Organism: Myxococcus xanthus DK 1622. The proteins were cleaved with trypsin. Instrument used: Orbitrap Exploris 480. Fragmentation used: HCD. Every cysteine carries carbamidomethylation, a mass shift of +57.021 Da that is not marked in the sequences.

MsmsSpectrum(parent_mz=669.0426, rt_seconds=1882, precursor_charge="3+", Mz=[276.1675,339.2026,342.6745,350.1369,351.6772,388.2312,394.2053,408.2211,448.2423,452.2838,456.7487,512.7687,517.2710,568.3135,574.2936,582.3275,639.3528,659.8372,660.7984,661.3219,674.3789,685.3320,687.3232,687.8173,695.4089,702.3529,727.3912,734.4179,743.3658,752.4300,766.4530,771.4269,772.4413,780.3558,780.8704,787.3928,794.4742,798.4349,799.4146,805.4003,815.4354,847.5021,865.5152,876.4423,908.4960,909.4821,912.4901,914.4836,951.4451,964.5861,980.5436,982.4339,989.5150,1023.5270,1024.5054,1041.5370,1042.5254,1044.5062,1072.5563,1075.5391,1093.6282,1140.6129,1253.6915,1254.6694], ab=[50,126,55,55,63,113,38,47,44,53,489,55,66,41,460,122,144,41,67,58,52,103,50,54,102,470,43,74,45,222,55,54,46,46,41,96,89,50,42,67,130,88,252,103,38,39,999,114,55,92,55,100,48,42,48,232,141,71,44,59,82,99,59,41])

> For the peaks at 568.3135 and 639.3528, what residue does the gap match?
Peak-to-peak difference 71.0393; matches alanine (A), residue mass 71.0371.

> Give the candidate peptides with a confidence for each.
AVGPATAAILVEPIQGEGGVR (confidence 99%)

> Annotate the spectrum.
m/z 912.49: y9
m/z 456.75: y9(2+)
m/z 702.35: y7
m/z 574.29: y6
m/z 865.52: b10
m/z 1041.54: y10
m/z 752.43: b9
m/z 639.35: b8
m/z 815.44: y8
m/z 339.20: int. PIQ
m/z 388.23: y4
m/z 685.33: y7-17
m/z 1140.61: y11
m/z 964.59: b11
m/z 847.50: b10-18
m/z 1093.63: b12
m/z 734.42: b9-18
m/z 517.27: y5
m/z 351.68: y7(2+)
m/z 1253.69: y12
m/z 342.67: y7-18(2+)
m/z 1024.51: y10-17
m/z 408.22: y8(2+)
m/z 448.24: y9-17(2+)
m/z 1023.53: y10-18
m/z 568.31: b7
m/z 909.48: y19-17(2+)